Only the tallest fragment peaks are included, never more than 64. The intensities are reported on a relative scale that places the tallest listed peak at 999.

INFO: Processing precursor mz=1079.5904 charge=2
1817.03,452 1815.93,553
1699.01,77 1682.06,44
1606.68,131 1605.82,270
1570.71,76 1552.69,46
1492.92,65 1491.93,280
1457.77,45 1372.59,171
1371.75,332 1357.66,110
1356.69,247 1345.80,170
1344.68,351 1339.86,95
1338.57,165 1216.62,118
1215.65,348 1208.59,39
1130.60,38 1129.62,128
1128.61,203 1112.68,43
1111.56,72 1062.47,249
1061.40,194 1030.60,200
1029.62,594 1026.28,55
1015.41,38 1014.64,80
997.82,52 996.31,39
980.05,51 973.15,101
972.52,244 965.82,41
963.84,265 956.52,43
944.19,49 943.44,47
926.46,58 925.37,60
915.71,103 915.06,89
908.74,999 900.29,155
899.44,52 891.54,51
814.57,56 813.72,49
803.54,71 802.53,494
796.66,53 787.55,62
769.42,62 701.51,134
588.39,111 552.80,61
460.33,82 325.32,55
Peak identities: 460.33 y4; 588.39 y5; 701.51 y6; 802.53 y7; 915.71 y8; 1029.62 y9; 1128.61 y10; 1215.65 y11; 1344.68 y12; 1491.93 y13; 1605.82 y14; 1815.93 y16; 908.74 y16++; 972.52 y17++; 814.57 b7; 943.44 b8; 1356.69 b12; 1457.77 b13; 1570.71 b14; 1699.01 b15; 899.44 y16-H2O++; 325.32 b3-H2O; 925.37 b8-H2O; 1338.57 b12-H2O; 1339.86 b12-NH3; 1552.69 b14-H2O; 1682.06 b15-NH3; 1216.62 y11 isotope; 1345.80 y12 isotope; 1357.66 b12 isotope; 1492.92 y13 isotope; 1606.68 y14 isotope; 1817.03 y16 isotope
Candidates: {"LTQPINFESVNITLQEALK": "99%"}
Elemental formula: C97H160N24O31 | Calculated mass: 2157.1681 Da | Matched intensity: 70% | Measured neutral mass: 2157.166 Da

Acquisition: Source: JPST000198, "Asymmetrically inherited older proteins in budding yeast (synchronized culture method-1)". In terms of species, the sample is from Saccharomyces cerevisiae. The study looks for older proteins that are asymmetrically kept by budding yeast mother cells during division. Cells were synchronized in G1 with alpha-factor mating pheromone, then grown through one cycle while newly made proteins were labelled with a stable isotope amino acid. Mother and daughter cells were then separated and analysed in three datasets, each split into fractions. Digestion of the proteins employed trypsin. Spectrometer: LTQ Orbitrap. Fragment m/z values are accurate only to about 0.5.